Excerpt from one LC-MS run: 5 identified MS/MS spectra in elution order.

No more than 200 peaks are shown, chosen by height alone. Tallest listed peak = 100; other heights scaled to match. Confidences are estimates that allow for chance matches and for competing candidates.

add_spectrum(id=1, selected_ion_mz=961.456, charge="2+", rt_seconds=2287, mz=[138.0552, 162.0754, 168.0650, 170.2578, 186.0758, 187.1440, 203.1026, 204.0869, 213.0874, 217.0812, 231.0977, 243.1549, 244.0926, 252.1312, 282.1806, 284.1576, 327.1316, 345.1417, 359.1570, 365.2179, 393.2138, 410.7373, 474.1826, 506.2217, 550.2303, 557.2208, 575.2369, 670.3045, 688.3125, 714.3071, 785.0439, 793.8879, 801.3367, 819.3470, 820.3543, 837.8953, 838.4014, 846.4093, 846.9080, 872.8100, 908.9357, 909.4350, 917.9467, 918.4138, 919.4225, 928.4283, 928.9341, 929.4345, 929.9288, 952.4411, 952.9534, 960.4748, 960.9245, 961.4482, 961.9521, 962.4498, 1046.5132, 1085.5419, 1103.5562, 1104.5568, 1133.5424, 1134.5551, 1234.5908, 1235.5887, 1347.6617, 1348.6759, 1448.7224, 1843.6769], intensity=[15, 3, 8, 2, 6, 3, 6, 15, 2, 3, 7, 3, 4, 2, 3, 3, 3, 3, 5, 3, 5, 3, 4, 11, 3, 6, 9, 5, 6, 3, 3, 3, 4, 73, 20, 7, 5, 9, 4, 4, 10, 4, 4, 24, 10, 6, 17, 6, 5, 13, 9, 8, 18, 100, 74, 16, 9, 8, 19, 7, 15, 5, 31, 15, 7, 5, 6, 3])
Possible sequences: {"TEQDTITSKVPTDREDS": "99%"}
Calculated monoisotopic mass: 1920.8912 Da | Share of listed intensity explained: 78% | Backbone bonds with an ion: 11 of 16 | From protein: Semaphorin-4D (SEMA4D, Q92854)
Assignments:
a2 203.1026
b2-H2O 213.0874
DT internal 217.0812
b2 231.0977
QD internal 244.0926
QDT-H2O internal 327.1316
QDT internal 345.1417
b3 359.1570
b4 474.1826
y4 506.2217
b5-H2O 557.2208
b5 575.2369
b6-H2O 670.3045
b6 688.3125
PTDRED internal 714.3071
y7-H2O 801.3367
y7 819.3470
y7+i 820.3543
y15-NH3²⁺ 837.8953
y15-NH3²⁺+i 838.4014
y15²⁺ 846.4093
y15²⁺+i 846.9080
b16²⁺ 908.9357
b16²⁺+i 909.4350
y8 918.4138
y8+i 919.4225
p-H2O²⁺ 952.4411
p²⁺ 961.4482
p²⁺+i 961.9521
p²⁺+2i 962.4498
y9 1046.5132
b10-H2O 1085.5419
b10 1103.5562
b10+i 1104.5568
y10 1133.5424
y10+i 1134.5551
y11 1234.5908
y11+i 1235.5887
y12 1347.6617
y12+i 1348.6759
y13 1448.7224

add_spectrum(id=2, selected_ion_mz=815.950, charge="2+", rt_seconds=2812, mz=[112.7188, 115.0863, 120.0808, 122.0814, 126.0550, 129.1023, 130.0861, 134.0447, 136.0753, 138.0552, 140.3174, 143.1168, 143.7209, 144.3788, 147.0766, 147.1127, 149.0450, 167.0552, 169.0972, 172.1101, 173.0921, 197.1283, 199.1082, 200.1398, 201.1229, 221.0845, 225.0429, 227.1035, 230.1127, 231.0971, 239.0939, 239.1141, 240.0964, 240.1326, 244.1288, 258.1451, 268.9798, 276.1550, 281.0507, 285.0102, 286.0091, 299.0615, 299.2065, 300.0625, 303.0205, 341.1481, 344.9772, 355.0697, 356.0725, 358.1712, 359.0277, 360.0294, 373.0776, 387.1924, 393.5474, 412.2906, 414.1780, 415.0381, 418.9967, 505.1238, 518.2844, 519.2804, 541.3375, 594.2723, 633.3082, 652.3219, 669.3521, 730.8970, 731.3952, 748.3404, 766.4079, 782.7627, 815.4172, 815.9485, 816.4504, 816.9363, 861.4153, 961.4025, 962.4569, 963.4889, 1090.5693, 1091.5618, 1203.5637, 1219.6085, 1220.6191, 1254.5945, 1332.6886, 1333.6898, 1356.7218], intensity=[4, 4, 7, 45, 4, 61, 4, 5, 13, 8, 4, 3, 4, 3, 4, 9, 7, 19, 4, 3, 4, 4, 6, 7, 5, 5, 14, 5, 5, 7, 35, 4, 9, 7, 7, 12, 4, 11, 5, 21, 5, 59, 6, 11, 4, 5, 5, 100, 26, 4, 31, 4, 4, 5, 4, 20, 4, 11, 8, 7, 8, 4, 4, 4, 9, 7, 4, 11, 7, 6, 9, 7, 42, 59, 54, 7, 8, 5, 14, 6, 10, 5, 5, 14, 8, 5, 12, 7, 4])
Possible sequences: {"VAKLEKTIDDLEEK": "99%"}
Calculated monoisotopic mass: 1629.8825 Da | Share of listed intensity explained: 35% | Backbone bonds with an ion: 12 of 13 | From protein: Tropomyosin alpha-4 chain (TPM4, P67936)
Assignments:
y1-H2O 129.1023
y1-NH3 130.0861
a2 143.1168
y1 147.1127
y2-H2O 258.1451
y2 276.1550
b3 299.2065
y3-H2O 387.1924
b4 412.2906
y4 518.2844
b5 541.3375
y5 633.3082
y12²⁺ 730.8970
y12²⁺+i 731.3952
y6 748.3404
y13²⁺ 766.4079
p²⁺ 815.9485
p²⁺+i 816.4504
y7 861.4153
y8 962.4569
y9 1090.5693
y10 1219.6085
y10+i 1220.6191
y11 1332.6886
y11+i 1333.6898

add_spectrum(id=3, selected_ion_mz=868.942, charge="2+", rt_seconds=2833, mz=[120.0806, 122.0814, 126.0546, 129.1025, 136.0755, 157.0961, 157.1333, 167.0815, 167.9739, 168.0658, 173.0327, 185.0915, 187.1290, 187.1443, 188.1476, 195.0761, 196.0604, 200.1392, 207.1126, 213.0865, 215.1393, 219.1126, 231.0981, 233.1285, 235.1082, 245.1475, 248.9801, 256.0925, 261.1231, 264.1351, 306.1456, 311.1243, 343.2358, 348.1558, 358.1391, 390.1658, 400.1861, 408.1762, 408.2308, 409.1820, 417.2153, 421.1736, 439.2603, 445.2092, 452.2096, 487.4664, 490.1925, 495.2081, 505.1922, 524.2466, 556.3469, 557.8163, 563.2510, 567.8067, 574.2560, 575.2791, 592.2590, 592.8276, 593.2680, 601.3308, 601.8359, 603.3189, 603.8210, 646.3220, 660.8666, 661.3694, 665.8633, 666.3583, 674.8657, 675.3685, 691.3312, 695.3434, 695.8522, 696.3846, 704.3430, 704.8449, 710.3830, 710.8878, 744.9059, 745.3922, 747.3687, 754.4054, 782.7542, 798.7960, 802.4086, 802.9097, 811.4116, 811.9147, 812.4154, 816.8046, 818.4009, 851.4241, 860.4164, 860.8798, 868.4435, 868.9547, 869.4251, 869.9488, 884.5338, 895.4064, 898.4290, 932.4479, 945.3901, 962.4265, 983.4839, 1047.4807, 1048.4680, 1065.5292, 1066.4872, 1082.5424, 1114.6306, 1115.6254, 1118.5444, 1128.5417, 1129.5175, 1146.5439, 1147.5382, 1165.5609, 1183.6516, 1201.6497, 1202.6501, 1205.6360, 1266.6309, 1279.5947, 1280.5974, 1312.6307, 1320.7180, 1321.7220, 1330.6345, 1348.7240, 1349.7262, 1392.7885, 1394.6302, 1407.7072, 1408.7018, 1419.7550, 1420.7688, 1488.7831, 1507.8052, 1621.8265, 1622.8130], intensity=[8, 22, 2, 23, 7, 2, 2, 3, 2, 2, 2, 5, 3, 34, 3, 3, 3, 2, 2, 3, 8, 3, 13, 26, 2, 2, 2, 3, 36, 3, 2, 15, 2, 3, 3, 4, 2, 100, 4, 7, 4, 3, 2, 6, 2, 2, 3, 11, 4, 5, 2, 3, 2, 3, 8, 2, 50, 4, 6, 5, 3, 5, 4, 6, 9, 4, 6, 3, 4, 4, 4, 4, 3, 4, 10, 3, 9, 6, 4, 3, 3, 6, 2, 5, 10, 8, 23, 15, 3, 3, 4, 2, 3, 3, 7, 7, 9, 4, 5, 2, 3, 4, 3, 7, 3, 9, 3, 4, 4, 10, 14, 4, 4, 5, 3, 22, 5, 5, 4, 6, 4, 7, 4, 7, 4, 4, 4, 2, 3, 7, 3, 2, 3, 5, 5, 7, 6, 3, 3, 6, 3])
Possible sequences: {"TIKNVRTATESFASDP": "99%"}
Calculated monoisotopic mass: 1735.8741 Da | Share of listed intensity explained: 26% | Backbone bonds with an ion: 10 of 15 | From protein: Pyruvate kinase PKM (PKM, P14618)
Assignments:
imm. F 120.0806
a2 187.1443
a2+i 188.1476
y2-H2O 213.0865
b2 215.1393
y2 231.0981
SFA internal 306.1456
b3 343.2358
FASD internal 421.1736
b5 556.3469
b10²⁺ 557.8163
b11²⁺ 601.3308
b11²⁺+i 601.8359
b12-H2O²⁺ 665.8633
b12²⁺ 674.8657
b12²⁺+i 675.3685
b13²⁺ 710.3830
b13²⁺+i 710.8878
b14-NH3²⁺ 745.3922
b15-H2O²⁺ 802.4086
b15-H2O²⁺+i 802.9097
b15²⁺ 811.4116
b15²⁺+i 811.9147
b15²⁺+2i 812.4154
b8 884.5338
b10 1114.6306
b10+i 1115.6254
b11-H2O 1183.6516
b11 1201.6497
b11+i 1202.6501
b12 1348.7240
b12+i 1349.7262
b13 1419.7550
b13+i 1420.7688
b14-H2O 1488.7831
b15 1621.8265

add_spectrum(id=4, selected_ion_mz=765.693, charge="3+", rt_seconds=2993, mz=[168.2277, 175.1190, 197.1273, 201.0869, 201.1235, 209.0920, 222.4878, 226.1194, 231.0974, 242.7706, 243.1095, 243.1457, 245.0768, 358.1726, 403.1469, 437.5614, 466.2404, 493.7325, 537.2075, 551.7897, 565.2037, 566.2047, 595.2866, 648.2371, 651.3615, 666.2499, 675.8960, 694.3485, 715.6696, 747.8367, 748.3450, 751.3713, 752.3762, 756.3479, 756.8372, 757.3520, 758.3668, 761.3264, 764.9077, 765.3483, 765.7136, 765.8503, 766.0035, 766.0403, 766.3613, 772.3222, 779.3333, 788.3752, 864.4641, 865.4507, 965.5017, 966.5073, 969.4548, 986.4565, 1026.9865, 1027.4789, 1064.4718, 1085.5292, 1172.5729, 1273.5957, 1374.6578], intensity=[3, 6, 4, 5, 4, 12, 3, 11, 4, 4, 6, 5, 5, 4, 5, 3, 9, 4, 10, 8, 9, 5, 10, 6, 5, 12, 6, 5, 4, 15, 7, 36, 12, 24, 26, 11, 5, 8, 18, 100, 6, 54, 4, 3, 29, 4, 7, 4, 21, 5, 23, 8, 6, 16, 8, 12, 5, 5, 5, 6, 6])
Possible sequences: {"NKDTGEIYTTSVTLDREEHS": "99%"}
Calculated monoisotopic mass: 2294.0662 Da | Share of listed intensity explained: 14% | Backbone bonds with an ion: 10 of 19 | From protein: Desmoglein-2 (DSG2, Q14126)
Assignments:
b2-NH3 226.1194
y2 243.1095
b2 243.1457
b3 358.1726
DTGE internal 403.1469
y8²⁺ 493.7325
b7 758.3668
y6 772.3222
y17²⁺ 969.4548
y8 986.4565
b18²⁺ 1026.9865
y9 1085.5292
y10 1172.5729
y11 1273.5957
y12 1374.6578

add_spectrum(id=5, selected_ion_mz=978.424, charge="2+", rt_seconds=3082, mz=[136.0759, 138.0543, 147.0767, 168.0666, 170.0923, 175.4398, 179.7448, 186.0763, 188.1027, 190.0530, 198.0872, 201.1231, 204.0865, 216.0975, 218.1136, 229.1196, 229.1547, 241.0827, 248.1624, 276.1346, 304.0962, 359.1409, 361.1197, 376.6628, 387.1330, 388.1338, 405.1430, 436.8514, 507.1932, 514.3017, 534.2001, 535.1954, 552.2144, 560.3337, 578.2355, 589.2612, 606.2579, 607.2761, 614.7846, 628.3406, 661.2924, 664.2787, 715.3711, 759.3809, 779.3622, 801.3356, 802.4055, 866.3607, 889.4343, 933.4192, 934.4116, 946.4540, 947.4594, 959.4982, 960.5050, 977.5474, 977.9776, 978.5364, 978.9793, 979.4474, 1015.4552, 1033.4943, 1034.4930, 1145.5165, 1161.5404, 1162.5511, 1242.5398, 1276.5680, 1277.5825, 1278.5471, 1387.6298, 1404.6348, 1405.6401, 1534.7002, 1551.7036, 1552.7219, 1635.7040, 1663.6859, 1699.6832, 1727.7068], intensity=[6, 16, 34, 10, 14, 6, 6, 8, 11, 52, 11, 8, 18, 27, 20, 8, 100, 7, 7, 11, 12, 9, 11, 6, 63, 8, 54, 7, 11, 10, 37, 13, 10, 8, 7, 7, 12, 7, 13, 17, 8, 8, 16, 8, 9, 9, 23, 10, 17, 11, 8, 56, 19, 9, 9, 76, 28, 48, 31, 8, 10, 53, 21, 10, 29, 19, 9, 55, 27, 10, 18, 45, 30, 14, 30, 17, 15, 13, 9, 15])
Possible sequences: {"[Acetyl]-M[Oxidation]NTFQDQSGSSSNREPL": "99%"}
Calculated monoisotopic mass: 1954.8327 Da | Share of listed intensity explained: 61% | Backbone bonds with an ion: 14 of 16 | From protein: Nuclear receptor coactivator 4 (NCOA4, Q13772)
Assignments:
NT-CO internal 188.1027
b1 190.0530
NT-H2O internal 198.0872
NT internal 216.0975
y2 229.1547
FQ internal 276.1346
b2 304.0962
b3-H2O 387.1330
b3-H2O+i 388.1338
b3 405.1430
y4 514.3017
b4-H2O 534.2001
b4-NH3 535.1954
b4 552.2144
y5 628.3406
y6 715.3711
y7 802.4055
y8 889.4343
y9 946.4540
y9+i 947.4594
y10 1033.4943
y10+i 1034.4930
y11 1161.5404
y11+i 1162.5511
y12 1276.5680
y12+i 1277.5825
y13-NH3 1387.6298
y13 1404.6348
y13+i 1405.6401
y14-NH3 1534.7002
y14 1551.7036
y15-NH3 1635.7040
b15-CH4SO 1663.6859
b15 1727.7068

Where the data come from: The biological material was derived from Homo sapiens. Recorded for this sample: material: EBV-transformed B cell line, HLA-DQ peptidome. No protease step here; the peptides were measured undigested. Note that the data were acquired on Q Exactive with HCD fragmentation.